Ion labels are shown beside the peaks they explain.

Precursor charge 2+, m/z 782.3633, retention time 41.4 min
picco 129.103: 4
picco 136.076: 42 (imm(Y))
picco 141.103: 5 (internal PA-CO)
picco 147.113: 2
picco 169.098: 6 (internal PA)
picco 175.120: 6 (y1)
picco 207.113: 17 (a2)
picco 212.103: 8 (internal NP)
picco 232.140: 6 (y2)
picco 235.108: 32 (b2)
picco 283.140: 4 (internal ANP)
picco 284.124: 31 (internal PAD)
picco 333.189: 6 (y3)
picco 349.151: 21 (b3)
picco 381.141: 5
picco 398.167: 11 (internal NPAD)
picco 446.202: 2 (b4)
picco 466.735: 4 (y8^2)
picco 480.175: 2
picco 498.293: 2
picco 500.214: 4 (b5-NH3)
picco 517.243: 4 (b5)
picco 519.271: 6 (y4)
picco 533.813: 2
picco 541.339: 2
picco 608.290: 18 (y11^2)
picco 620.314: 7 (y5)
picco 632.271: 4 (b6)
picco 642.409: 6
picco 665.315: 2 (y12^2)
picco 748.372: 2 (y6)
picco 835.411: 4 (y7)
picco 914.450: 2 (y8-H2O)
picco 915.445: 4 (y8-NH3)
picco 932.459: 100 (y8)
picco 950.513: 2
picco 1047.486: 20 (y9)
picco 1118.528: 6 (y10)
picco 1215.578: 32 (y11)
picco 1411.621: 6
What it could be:
1. YANPADPSQTWTGR: 0.99
Explained intensity: 93%
Cleavages seen: 12 of 13
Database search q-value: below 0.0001
Source protein: Histone family protein nucleoid-structuring protein H-NS (Pden_2782, A1B5S2)
Species: Paracoccus denitrificans
Residues the ladder does not order: Y1-A2

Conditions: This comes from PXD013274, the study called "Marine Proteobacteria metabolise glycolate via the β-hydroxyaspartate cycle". The sample derives from Paracoccus denitrificans PD1222. Conditions of this sample: strain: PD1222; material: cells; time: mid-exponential phase; extract: SDS lysate, tryptic peptides (SP3). Protease for the digest: trypsin. Acquisition was done on Q Exactive.